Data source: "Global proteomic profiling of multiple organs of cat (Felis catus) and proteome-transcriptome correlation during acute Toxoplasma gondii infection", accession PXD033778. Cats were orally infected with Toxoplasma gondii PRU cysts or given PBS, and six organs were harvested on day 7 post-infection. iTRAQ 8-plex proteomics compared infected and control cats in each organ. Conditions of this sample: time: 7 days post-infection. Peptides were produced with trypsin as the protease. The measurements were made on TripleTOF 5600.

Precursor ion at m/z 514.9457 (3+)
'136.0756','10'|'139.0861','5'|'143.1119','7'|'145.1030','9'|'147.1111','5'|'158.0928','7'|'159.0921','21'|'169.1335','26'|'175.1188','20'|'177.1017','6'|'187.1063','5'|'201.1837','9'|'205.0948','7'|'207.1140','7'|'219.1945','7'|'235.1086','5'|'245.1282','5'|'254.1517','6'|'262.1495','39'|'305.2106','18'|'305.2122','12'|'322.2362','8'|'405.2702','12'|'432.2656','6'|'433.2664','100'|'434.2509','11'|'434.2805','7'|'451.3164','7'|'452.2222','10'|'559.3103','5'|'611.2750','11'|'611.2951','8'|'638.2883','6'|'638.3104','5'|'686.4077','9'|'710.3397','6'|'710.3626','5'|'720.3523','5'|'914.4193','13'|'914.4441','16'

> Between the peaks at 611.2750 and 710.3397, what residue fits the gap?
Subtraction gives 99.0647, which matches the residue mass of valine (V) (99.0684).

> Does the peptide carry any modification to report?
Yes - an iTRAQ 8-plex tag on the N-terminus.

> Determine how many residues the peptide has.
11 residues.

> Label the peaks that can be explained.
175.12 is y1, 262.15 is y2, 611.28 is y5, 710.34 is y6, 914.44 is y8, 433.27 is b1, 686.41 is b4, 158.09 is y1-NH3, 245.13 is y2-NH3, 405.27 is a1, 177.10 is int(GF-CO), 187.11 is int(VS), 205.09 is int(GF), 235.11 is int(SF), 305.21 is whole tag

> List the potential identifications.
(itraq8)-QPVGFVSFDSR, probability 0.90